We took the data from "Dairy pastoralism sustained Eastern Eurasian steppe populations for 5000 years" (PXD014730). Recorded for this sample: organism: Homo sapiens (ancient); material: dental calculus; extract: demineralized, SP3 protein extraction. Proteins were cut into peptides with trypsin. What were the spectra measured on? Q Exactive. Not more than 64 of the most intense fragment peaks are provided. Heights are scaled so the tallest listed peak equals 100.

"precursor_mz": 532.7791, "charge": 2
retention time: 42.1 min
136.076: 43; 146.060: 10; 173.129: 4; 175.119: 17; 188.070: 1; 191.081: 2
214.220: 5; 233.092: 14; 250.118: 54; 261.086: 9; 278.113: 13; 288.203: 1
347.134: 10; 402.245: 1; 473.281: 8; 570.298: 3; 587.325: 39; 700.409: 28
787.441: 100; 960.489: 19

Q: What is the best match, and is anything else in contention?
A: NYSINANLR
Estimated probability: 0.99

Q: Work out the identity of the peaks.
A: 136.076 imm(Y) | 175.119 y1 | 250.118 a2 | 261.086 b2-NH3 | 278.113 b2 | 288.203 y2 | 347.134 b3-H2O | 402.245 y3 | 473.281 y4 | 570.298 y5-NH3 | 587.325 y5 | 700.409 y6 | 787.441 y7

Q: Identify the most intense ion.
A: mz=787.441; ion=y7; description=the last 7 residues (SINANLR), charge 1+

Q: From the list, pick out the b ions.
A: b2.